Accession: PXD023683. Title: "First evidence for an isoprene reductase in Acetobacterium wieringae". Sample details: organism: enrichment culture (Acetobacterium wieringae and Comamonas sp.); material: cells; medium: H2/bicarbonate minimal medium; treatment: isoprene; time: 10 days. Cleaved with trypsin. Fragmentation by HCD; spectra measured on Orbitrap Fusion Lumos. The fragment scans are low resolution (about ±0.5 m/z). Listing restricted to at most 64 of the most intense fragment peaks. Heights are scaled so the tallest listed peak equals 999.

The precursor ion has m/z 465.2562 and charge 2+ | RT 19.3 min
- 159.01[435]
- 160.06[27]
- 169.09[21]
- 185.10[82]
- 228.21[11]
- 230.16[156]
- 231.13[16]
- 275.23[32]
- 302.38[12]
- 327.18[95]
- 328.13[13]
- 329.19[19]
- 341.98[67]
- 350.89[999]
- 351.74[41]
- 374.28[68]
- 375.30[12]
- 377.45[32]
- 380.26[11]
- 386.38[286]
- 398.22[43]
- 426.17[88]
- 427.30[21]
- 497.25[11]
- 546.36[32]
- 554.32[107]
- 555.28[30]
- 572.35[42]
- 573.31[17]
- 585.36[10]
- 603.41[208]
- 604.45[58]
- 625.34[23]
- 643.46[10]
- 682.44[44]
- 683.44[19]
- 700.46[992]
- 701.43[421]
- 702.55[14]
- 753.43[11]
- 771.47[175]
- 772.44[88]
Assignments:
- 159.01: b2
- 230.16: b3
- 275.23: y2
- 327.18: b4
- 350.89: y7++
- 374.28: y3
- 375.30: y3 isotope
- 386.38: y8++
- 546.36: y5
- 603.41: y6
- 604.45: y6 isotope
- 682.44: y7-H2O
- 700.46: y7
- 701.43: y7 isotope
- 771.47: y8
- 772.44: y8 isotope
Best candidate: SAAPGGDVKK
Estimated confidence: 99%
Modifications: none | Chemical formula: C39H68N12O14 | Monoisotopic mass: 928.4978 Da | Error: +0.1 ppm | Matched intensity: 84% | Cleavages seen: 6 of 9 | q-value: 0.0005